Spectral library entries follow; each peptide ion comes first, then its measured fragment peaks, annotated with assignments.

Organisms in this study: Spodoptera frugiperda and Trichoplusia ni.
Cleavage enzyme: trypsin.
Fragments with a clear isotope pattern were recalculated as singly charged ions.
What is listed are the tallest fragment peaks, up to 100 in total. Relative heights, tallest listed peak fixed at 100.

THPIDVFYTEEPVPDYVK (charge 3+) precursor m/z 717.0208
120.08 16 imm. F
121.85 2
129.10 6 y1-18
130.09 4 y1-17
136.08 43 imm. Y
143.12 5
147.11 18 y1
157.10 4
169.10 4
169.13 16
171.11 3
172.12 3
175.12 4
176.01 3
179.26 3
185.09 4
185.16 3
197.13 5
200.08 4
201.12 4
203.10 5
205.73 3
213.09 13
214.12 15
217.14 19
222.09 4
231.10 13
239.11 22 b2
244.09 4
245.13 6
249.16 14
260.20 5
274.35 4
277.15 11
284.16 6
294.18 6 int. PVP
299.17 4
299.21 5
305.18 3
326.17 12 int. PID
352.20 5
369.22 22
373.18 4
376.15 18 int. PDY
382.34 3
397.24 4
409.24 6
415.21 6
425.24 6 int. PIDV
447.23 4
470.27 5
475.22 4 int. VPDY
531.28 6
537.27 18
546.28 4
564.27 4 b5
571.32 16
578.30 4
610.33 6
621.33 100 y5
628.34 75
652.29 30
660.32 5
663.35 31 b6
683.39 24
708.33 7
720.39 5 y6
741.42 29
754.43 42
783.34 14
792.41 5 b7-18
810.42 51 b7
817.45 83 y7
839.51 7
849.46 19
867.50 17
887.48 6
912.38 14
928.48 6 y8-18
929.46 4 y8-17
946.49 12 y8
973.48 15 b8
995.56 7
1056.51 9 b9-18
1105.51 21
1180.64 4
1294.54 17
1333.62 13
1358.73 45
1358.74 16
1473.74 9
1742.93 9
Probability: 0.99